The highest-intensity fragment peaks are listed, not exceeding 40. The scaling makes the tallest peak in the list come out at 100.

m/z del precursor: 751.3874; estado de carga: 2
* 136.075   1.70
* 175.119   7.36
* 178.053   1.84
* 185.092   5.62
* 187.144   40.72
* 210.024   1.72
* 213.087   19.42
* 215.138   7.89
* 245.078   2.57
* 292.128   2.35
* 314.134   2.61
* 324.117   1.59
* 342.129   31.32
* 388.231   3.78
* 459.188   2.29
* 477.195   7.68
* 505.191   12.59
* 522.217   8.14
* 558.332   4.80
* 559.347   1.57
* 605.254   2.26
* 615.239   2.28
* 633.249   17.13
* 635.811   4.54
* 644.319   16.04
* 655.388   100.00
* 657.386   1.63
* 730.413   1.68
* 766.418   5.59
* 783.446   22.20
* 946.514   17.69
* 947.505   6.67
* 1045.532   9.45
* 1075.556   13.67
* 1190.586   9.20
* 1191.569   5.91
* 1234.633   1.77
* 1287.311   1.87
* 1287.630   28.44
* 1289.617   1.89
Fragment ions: 175.119 is y1; 388.231 is y3; 558.332 is y5; 655.388 is y6; 783.446 is y7; 946.514 is y8; 1075.556 is y9; 1190.586 is y10; 1287.630 is y11; 644.319 is y11(2+); 215.138 is b2; 766.418 is y7-NH3; 635.811 is y11-NH3(2+); 187.144 is a2; 185.092 is internal PD-CO; 213.087 is internal PD; 245.078 is internal DE; 292.128 is internal YQ; 324.117 is internal PDE-H2O; 342.129 is internal PDE; 505.191 is internal PDEY; 633.249 is internal PDEYQ; 136.075 is imm Y
Candidates, best first:
* TLPDEYQPGLNVR [high, 99%]
Mods: none
Theoretical neutral mass: 1500.7573 Da
Precursor error: +2.0 ppm
Share of listed intensity explained: 86%
Backbone bonds with an ion: 9 of 12
Order taken from the database: T1-L2, G9-L10, N11-V12

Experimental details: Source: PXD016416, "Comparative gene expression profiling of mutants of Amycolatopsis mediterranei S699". The origin of the sample is Amycolatopsis mediterranei S699. Experimental condition: material: cells. Digest: trypsin. The peptides were measured on Q Exactive.